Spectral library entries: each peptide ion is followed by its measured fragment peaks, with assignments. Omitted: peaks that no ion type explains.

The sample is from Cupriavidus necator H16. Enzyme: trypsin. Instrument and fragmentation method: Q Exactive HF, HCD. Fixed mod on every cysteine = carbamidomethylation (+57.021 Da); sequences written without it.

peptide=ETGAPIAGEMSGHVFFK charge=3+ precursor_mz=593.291
147.113	25	y1+
203.103	22	a2+
213.087	29	b2-H2O+
258.109	23	AGE internal
270.108	46	b3-H2O+
282.181	34	API internal
288.119	20	b3+
294.181	29	y2+
341.146	31	b4-H2O+
441.250	30	y3+
569.771	23	y10++
605.290	59	y11++
710.358	78	y13++
734.400	21	y6+
821.430	45	y7+
952.470	36	y8+
1138.535	60	y10+
1209.573	100	y11+
Reliability: 0.99

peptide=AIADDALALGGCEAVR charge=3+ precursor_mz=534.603
133.043	4	imm C(cam)
143.118	4	LG-CO internal
157.134	52	a2+
171.113	4	LG internal
175.119	15	y1+
185.129	21	b2+
256.166	6	b3+
274.188	4	y2+
300.156	7	IAD internal
302.098	13	ADD internal
317.652	5	y5++
345.225	11	y3+
371.192	10	b4+
373.135	12	ADDA internal
415.182	5	IADD internal
431.216	4	y8++
458.223	3	y9-NH3++
468.209	7	b5-H2O+
474.268	14	y4+
486.219	12	b5+
529.263	3	a6+
539.247	7	b6-H2O+
557.257	22	b6+
634.297	9	y5+
670.342	10	b7+
691.319	23	y6+
741.378	6	b8+
748.341	100	y7+
861.424	27	y8+
932.462	21	y9+
1045.547	4	y10+
Reliability: 0.99

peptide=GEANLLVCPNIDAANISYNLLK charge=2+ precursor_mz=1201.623
187.071	7	b2+
228.134	7	NL internal
299.171	11	ANL internal
341.218	9	NLL internal
372.153	9	b4+
412.255	7	ANLL internal
440.214	16	PNID internal
457.242	11	a5+
468.209	17	b5-NH3+
485.237	25	b5+
487.324	7	y4+
570.325	8	a6+
581.293	20	b6-NH3+
598.319	20	b6+
669.393	7	a7+
680.362	17	b7-NH3+
697.388	17	b7+
737.419	26	y6+
840.394	9	b8-NH3+
850.502	7	y7+
853.433	8	y15++
857.421	9	b8+
964.546	12	y8+
1035.584	10	y9+
1106.620	19	y10+
1221.649	21	y11+
1334.735	6	y12+
1528.808	7	y14-NH3+
1545.829	100	y14+
1688.836	14	y15-NH3+
1705.859	92	y15+
1804.928	43	y16+
1918.013	16	y17+
Reliability: 0.99

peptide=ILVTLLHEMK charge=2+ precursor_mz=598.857
84.081	4	imm K-NH3
86.097	100	imm L/I
110.072	8	imm H
129.102	7	y1-H2O+
147.113	9	y1+
173.129	4	VT-CO internal
185.165	20	LV-CO internal
199.181	77	a2+
201.124	4	VT internal
213.160	15	LV internal
215.139	4	TL internal
227.175	66	b2+
267.109	6	HE internal
278.153	7	y2+
296.197	5	LVT-H2O internal
314.207	4	LVT internal
326.244	5	b3+
389.185	4	y3-H2O+
407.196	4	y3+
427.291	4	b4+
436.239	4	y7++
465.284	3	TLLH internal
485.773	10	y8++
542.315	6	y9++
544.255	19	y4+
657.339	14	y5+
770.423	13	y6+
871.471	41	y7+
970.539	49	y8+
1083.624	7	y9+
Reliability: 0.99

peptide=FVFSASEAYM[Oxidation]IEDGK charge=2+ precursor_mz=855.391
120.081	80	imm F
129.102	5	y1-H2O+
147.113	4	y1+
204.135	13	y2+
207.113	9	FS-CO internal
217.097	12	FS-H2O internal
219.149	100	a2+
235.108	14	FS internal
247.144	71	b2+
288.134	19	FSA-H2O internal
306.145	6	FSA internal
319.161	16	y3+
394.212	11	b3+
430.194	5	y4-H2O+
448.204	16	y4+
463.234	7	b4-H2O+
481.245	5	b4+
561.288	15	y5+
644.326	6	y6-CH4SO+
708.323	14	y6+
807.389	10	y7-CH4SO+
871.387	22	y7+
878.426	10	y8-CH4SO+
942.424	27	y8+
1071.466	14	y9+
1094.501	20	y10-CH4SO+
1158.499	42	y10+
1165.538	9	y11-CH4SO+
1229.535	21	y11+
1252.569	13	y12-CH4SO+
1298.556	4	y12-H2O+
1316.568	27	y12+
1399.639	13	y13-CH4SO+
1463.637	24	y13+
Reliability: 0.99